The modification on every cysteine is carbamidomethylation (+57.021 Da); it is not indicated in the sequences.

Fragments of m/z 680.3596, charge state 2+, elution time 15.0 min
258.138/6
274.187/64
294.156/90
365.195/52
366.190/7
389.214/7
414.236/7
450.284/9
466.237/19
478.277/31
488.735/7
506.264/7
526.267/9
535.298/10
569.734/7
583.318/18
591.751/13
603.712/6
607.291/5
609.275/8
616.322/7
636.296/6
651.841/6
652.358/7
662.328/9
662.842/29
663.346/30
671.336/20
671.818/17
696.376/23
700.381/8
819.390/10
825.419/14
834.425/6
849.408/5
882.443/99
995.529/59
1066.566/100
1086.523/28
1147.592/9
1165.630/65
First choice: GHVALGEGLHDVR (0.99)
Elemental formula: C58H94N20O18
Calculated monoisotopic mass: 1358.7055 Da
Mass error: -0.6 ppm
Explained intensity: 73%
Bond coverage: 10 of 12
Protein match: DUF2169 domain-containing protein (MXAN_7132, Q1CWH8)
Taxon: Myxococcus xanthus
Precursor neutral mass: 1358.705 Da
Order not shown by the fragments: G8-L9, V12-R13
Explained peaks: 274.187 (y2), 294.156 (b3), 365.195 (b4), 389.214 (y3), 450.284 (a5), 478.277 (b5), 526.267 (y4), 535.298 (b6), 583.318 (y11++), 651.841 (y12++), 696.376 (y6), 825.419 (y7), 882.443 (y8), 995.529 (y9), 1066.566 (y10), 1086.523 (b11), 1165.630 (y11)

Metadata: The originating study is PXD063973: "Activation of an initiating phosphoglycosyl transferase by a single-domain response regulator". The sample under study is from Myxococcus xanthus DK 1622. Conditions of this sample: strain: DK1622 background; material: cells. Proteins were digested with trypsin. MS2 spectra: HCD, acquired on Orbitrap Exploris 480.